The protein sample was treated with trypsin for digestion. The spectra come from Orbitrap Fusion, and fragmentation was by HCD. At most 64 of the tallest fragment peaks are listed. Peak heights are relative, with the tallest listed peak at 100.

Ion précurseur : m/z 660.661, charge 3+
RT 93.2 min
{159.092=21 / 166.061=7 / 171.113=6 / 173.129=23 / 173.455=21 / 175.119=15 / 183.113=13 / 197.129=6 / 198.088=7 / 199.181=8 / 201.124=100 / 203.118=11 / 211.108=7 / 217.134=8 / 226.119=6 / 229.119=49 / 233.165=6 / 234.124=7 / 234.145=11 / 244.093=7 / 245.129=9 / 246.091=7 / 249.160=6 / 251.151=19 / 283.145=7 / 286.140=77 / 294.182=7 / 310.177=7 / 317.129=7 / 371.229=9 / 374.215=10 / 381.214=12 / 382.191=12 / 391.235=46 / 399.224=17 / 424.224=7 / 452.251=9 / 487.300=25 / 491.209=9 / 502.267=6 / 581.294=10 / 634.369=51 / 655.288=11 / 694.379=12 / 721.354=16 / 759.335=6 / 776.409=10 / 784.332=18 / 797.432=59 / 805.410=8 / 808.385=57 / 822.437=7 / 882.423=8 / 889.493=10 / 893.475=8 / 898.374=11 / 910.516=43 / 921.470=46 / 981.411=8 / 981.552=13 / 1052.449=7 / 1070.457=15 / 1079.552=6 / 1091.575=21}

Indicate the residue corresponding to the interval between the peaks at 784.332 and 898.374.
The step is 114.042; asparagine (N) has residue mass 114.043 and matches it.

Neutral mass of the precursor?
1978.961 Da, found by subtracting 1.00728 from the m/z and multiplying the difference by 3.

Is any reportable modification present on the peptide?
No modification to report.

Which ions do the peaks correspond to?
y1 +R: 175.119
y3 +QA: 374.215
y4 +I: 487.300
y5 +F: 634.369
y6 +Y: 797.432
y7 +L: 910.516
y8 +A: 981.552
b2 +IH: 251.151
b3 +M: 382.191
b6 +SGE: 655.288
b7 +E: 784.332
b8 +N: 898.374
b10 +TA: 1070.457
b9-H2O: 981.411
b9-H2O^2: 491.209
b10-H2O: 1052.449
int LYF: 424.224

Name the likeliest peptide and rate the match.
1) IHMSGEENTALYFIQAR - 0.99
Further peaks fit a co-eluting peptide: DLGLLSSNEPFK (2+), giving b2 229.119, b3 286.140, y2 294.182, y3 391.235, b4 399.224, y6 721.354, y7 808.385, y8 921.470, y10 1091.575